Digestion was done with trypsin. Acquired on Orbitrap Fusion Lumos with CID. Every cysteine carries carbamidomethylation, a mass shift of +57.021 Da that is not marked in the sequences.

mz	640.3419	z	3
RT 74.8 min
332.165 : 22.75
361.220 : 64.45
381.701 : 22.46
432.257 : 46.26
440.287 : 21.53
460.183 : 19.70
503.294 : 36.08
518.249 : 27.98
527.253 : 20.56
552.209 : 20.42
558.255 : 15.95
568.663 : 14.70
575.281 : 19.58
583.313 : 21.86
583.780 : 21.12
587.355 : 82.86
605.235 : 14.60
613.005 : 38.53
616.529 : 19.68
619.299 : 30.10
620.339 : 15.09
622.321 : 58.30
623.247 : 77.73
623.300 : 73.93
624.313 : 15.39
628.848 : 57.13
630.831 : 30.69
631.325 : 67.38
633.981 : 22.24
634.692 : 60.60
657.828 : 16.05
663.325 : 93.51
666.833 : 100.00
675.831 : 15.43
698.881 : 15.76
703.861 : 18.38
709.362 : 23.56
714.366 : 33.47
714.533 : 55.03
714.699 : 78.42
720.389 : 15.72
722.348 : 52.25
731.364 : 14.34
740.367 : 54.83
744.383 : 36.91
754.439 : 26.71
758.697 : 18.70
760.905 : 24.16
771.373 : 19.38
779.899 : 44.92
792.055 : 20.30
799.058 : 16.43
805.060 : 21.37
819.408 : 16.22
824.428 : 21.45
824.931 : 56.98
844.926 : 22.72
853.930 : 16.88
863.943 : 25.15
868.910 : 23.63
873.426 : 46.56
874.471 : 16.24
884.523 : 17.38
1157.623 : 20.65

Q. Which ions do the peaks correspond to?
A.
* 332.17 = y6(2+)
* 361.22 = y3
* 381.70 = y7(2+)
* 432.26 = y4
* 440.29 = b4
* 503.29 = y5
* 518.25 = y10(2+)
* 587.36 = b5
* 657.83 = y13-18(2+)
* 663.33 = y6
* 666.83 = y13(2+)
* 731.36 = y14-18(2+)
* 740.37 = y14(2+)
* 744.38 = y7-18
* 819.41 = y8
* 844.93 = y16-18(2+)
* 853.93 = y16(2+)
* 884.52 = b8
* 1157.62 = b11

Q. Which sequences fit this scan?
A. VLNIFPSIDTGVCAASVR [almost certain]

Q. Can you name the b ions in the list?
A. b4, b5, b8 and b11.